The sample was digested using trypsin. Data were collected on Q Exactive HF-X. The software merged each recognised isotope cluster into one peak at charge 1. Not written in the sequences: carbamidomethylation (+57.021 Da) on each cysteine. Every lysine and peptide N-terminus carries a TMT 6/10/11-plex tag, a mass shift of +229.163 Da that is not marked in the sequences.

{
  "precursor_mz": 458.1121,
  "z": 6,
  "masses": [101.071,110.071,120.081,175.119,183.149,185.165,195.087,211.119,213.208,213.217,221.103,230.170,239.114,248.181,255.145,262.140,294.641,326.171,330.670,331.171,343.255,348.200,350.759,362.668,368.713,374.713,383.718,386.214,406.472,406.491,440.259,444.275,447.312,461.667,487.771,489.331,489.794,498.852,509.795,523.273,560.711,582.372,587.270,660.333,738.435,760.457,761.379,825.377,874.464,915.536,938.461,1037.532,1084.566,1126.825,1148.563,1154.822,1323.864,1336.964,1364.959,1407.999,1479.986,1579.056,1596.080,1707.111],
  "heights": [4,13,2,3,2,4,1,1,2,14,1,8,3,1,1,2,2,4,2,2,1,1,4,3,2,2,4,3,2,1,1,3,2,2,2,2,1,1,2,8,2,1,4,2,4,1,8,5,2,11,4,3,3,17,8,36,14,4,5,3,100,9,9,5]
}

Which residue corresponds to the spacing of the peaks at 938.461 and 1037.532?
The residue mass of valine (V) is 99.068, which matches the gap of 99.071.

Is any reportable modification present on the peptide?
Yes. Mods: oxidation on M15.

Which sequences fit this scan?
LKPKPIDVQVITHHM(+15.99)QR, almost certain

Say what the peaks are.
101.071 -> imm Q | 110.071 -> imm H | 175.119 -> y1 | 211.119 -> TH-CO internal | 221.103 -> TH-H2O internal | 230.170 -> cleaved tag | 239.114 -> TH internal | 326.171 -> PID internal | 330.670 -> y5-CH4SO^2 | 343.255 -> b1 | 350.759 -> b2^2 | 362.668 -> y5^2 | 386.214 -> y3-CH4SO | 523.273 -> y4-CH4SO | 587.270 -> y4 | 660.333 -> y5-CH4SO | 761.379 -> y6-CH4SO | 825.377 -> y6 | 874.464 -> y7-CH4SO | 938.461 -> y7 | 1037.532 -> y8 | 1126.825 -> a4 | 1148.563 -> y9-NH3 | 1154.822 -> b4 | 1336.964 -> a6 | 1364.959 -> b6 | 1479.986 -> b7 | 1579.056 -> b8 | 1707.111 -> b9

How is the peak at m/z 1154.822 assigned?
Peak at m/z 1154.822, assigned b4: the first 4 residues (LKPK), charge 1+.

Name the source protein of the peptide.
Actin-related protein 3 (ACTR3, P61158), residues 358 to 374.

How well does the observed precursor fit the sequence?
Compared with the calculated m/z (458.1123), the error amounts to -0.4 ppm.

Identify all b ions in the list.
b1, b2, b4, b6, b7, b8 and b9.